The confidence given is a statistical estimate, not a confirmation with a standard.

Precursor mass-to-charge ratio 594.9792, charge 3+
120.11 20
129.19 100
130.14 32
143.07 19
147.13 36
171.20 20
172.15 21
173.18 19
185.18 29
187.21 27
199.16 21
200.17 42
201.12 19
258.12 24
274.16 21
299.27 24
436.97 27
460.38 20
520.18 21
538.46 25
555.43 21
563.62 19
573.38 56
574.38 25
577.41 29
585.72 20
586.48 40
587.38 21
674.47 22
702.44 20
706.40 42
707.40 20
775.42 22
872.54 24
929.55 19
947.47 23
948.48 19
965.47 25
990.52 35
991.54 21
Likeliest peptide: AKVIAEGANGPTTPEAEK, near certain, 99%
Modified residues: none; Chemical formula: C76H127N21O28; Mass error: -0.1 ppm; Intensity explained: 49%; Cleavages seen: 9 of 17; Residues the ladder does not order: A1-K2, I4-E6, G7-N9, P14-E17
Identified fragments: 129.19 -> y1-H2O, 147.13 -> y1, 172.15 -> a2, 200.17 -> b2, 258.12 -> y2-H2O, 299.27 -> b3, 436.97 -> y8++, 555.43 -> b12++ or y5-H2O, 573.38 -> y5, 574.38 -> y5 iso1, 577.41 -> y12-H2O++, 586.48 -> y12++, 674.47 -> y6, 775.42 -> y7, 872.54 -> y8, 929.55 -> y9

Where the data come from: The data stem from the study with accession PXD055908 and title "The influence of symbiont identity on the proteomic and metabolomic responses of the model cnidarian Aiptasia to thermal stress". The sample was taken from Exaiptasia diaphana. Conditions of this sample: material: host tissue fraction (symbionts removed). Proteins were subjected to digestion with trypsin. Spectra from Orbitrap Fusion Lumos, fragmentation method HCD. Expect fragment mass errors of up to 0.5 m/z.